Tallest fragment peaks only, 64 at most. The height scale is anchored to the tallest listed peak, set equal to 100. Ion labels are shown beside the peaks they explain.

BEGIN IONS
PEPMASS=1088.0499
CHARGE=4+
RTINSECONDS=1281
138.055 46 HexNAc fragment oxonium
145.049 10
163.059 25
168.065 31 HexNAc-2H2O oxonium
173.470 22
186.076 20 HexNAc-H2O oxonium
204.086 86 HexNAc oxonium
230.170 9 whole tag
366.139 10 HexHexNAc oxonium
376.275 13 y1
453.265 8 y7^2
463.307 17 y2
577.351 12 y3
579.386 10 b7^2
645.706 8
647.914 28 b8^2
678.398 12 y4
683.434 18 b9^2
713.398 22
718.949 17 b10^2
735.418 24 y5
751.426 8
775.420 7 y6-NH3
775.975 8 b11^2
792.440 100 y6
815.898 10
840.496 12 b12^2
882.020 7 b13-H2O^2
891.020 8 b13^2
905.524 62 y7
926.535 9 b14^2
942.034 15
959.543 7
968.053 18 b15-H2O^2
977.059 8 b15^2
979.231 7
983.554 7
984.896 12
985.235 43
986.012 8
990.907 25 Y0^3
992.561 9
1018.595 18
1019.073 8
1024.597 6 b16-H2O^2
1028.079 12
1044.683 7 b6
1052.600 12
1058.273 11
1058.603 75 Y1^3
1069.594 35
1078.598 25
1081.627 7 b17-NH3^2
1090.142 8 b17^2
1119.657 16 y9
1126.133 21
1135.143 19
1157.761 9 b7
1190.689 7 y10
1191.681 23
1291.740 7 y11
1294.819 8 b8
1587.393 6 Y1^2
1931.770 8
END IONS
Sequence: (+229.16)-K(+229.16)LSGVTIHAAN(+1378.48)ETATILGGTNSK(+229.16) - strong, 90%
Mods: a TMT 6/10/11-plex tag on the N-terminus, a TMT 6/10/11-plex tag on K1, an N-glycan of composition HexNAc2Hex6 on N11 and a TMT 6/10/11-plex tag on K23 | Elemental formula: C173[13C]12H313N34[15N]3O80 | Calculated mass: 4348.1875 Da | Measured neutral mass: 4348.170 Da | Order taken from the database: K1-T6

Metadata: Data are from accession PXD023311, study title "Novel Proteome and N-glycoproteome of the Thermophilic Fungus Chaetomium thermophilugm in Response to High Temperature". Sample from Thermochaetoides thermophila. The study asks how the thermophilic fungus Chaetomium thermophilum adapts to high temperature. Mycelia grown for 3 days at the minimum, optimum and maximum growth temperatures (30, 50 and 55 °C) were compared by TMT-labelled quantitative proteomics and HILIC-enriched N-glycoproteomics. Proteins were digested with trypsin. Which instrument and fragmentation? Q Exactive Plus and HCD.